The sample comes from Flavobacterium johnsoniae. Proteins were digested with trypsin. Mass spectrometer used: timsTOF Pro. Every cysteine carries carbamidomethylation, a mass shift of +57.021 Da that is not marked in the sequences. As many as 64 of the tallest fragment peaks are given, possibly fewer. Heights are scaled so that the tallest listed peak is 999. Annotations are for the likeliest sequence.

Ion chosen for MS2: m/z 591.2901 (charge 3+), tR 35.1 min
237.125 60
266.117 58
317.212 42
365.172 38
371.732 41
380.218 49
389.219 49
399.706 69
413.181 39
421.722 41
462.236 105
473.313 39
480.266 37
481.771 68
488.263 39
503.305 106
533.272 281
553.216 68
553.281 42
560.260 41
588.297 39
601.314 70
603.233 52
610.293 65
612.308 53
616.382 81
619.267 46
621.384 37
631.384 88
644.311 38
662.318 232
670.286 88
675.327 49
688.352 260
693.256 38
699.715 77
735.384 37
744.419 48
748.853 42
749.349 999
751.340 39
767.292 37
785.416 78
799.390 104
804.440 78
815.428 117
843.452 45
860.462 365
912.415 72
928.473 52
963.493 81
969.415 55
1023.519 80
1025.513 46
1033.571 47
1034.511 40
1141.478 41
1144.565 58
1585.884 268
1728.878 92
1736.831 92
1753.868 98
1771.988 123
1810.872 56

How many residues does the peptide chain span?
The peptide has 15 residues.

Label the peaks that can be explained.
y_3 +WEK: 462.236
y_4 +A: 533.272
y_5 +E: 662.318
y_6 +S: 749.349
y_7 +Y: 912.415
y_10 +GDG: 1141.478
b_5: 631.384
b_8 +GDG: 860.462
b_9 +Y: 1023.519
b_13^2: 748.853
y_5-H2O: 644.311
b_7-H2O: 785.416
b_8-H2O^2: 421.722

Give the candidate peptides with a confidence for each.
KILFEGDGYSEAWEK - very strong

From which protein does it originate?
Glutamine synthetase type III (BKM63_12630, A0A1J7BRR6), residues 532 to 546; the same sequence is also encoded elsewhere (other genes: 1).